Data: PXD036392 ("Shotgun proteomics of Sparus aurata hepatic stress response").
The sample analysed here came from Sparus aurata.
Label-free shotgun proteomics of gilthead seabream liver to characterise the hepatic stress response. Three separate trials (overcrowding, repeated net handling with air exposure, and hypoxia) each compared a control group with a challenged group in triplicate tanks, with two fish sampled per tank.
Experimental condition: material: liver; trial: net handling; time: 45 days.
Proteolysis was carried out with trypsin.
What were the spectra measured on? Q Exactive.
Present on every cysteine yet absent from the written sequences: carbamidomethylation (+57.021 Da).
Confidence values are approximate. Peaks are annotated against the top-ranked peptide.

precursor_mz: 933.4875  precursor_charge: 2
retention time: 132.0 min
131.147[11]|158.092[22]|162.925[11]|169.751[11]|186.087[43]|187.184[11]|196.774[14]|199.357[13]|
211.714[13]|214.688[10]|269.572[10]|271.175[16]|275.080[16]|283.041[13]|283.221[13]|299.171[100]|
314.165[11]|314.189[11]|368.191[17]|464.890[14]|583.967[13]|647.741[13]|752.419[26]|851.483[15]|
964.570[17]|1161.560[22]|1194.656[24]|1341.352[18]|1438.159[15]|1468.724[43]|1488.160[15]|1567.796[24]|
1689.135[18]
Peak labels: 752.419 is y6; 851.483 is y7 +V; 964.570 is y8 +L; 1194.656 is y10 +TE; 1468.724 is y12 +NC; 1567.796 is y13 +V; 186.087 is b2 +NA; 299.171 is b3 +L; 158.092 is a2; 271.175 is a3; 275.080 is internal-NC
Best match: NALVNCTELVTYDLIK
Conf.: 90%
Elemental formula: C82H136N20O27S | Mass error: -0.0 ppm | Bonds covered: 7 of 15 | From protein: Dicarboxylate carrier UCP2 (UCP1, A0A671VW90) | Protein positions: 183-198 | Protein's organism: Sparus aurata | Residues the ladder does not order: N1-A2, N5-C6, T7-E8, T11-K16